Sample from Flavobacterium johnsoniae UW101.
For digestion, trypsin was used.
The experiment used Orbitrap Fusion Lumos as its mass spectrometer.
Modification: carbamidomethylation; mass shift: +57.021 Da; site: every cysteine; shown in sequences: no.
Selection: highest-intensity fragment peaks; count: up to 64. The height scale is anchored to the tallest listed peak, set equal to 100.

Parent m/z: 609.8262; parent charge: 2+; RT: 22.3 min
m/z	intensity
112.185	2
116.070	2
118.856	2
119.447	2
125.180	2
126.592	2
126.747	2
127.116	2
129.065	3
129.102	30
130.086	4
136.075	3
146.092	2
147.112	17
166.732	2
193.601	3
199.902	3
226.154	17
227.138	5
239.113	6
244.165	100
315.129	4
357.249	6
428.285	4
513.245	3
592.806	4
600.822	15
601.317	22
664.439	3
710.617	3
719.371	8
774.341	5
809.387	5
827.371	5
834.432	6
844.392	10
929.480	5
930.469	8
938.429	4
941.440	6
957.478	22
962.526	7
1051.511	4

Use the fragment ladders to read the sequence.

With m/z 609.8262 and charge 2+, the precursor has a neutral mass of 1217.638 Da.

With water plus a proton (19.018) as the starting point, the y ladder from the C-terminus reads:
y1 147.112: +128.094 = K
y2 244.165: +97.053 = P
y3 357.249: +113.084 = L/I
y4 428.285: +71.036 = A
y? 834.432: +406.147 = an open gap
y? 962.526: +128.094 = K
Gap between the last y ion and the whole peptide (MH+): 256.12 = a gap consistent with Q + Q

Together the steps give (256.12 Da)K(406.147 Da)ALPK, with each open stretch written as its mass. Mass does not tell L from I, so L stands for either.

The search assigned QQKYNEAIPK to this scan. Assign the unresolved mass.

The gap of 256.12 is QQ, calculated 256.117.
The gap of 406.147 is YNE, calculated 406.149.
Total: 1217.640 Da calculated, 1217.638 Da from the precursor.

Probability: 99%
Interpreted peaks: 129.102: y1-H2O+, 130.086: y1-NH3+, 136.075: immonium Y, 147.112: y1+, 226.154: y2-H2O+, 227.138: y2-NH3+, 239.113: b2-H2O+, 244.165: y2+, 315.129: internal-NEA, 357.249: y3+, 428.285: y4+, 600.822: parent-H2O++, 601.317: parent-NH3++, 774.341: b6-NH3+, 834.432: y7+, 844.392: b7-H2O+, 957.478: b8-H2O+, 962.526: y8+